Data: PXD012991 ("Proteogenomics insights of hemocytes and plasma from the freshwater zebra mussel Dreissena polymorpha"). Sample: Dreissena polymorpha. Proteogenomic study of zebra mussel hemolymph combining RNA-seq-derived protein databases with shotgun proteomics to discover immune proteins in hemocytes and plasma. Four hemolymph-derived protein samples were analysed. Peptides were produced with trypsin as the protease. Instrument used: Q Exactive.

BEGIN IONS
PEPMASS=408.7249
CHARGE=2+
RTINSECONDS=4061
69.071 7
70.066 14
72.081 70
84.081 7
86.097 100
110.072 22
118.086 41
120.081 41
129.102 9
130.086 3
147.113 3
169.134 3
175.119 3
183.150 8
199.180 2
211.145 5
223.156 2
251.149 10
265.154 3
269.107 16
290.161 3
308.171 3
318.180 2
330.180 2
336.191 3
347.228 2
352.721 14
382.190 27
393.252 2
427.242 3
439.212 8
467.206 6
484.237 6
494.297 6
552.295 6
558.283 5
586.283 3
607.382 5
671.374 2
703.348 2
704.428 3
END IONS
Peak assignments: 118.086: y1; 265.154: y2; 703.348: y6; 382.190: b3; 552.295: b5; 223.156: internal HL-CO; 251.149: internal HL; 269.107: internal MH; 308.171: internal HLG; 318.180: internal LGF; 439.212: internal MHLG; 72.081: immonium V; 86.097: immonium L/I; 110.072: immonium H; 120.081: immonium F
Match: IMHLGFV (fairly confident)
Mods: none
Chemical formula: C39H61N9O8S
Precursor mass error: -1.4 ppm
Bond coverage: 4 of 6
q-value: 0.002
Protein's organism: Dreissena polymorpha
Neutral mass: 815.435 Da
Order taken from the database: M2-H3, L4-G5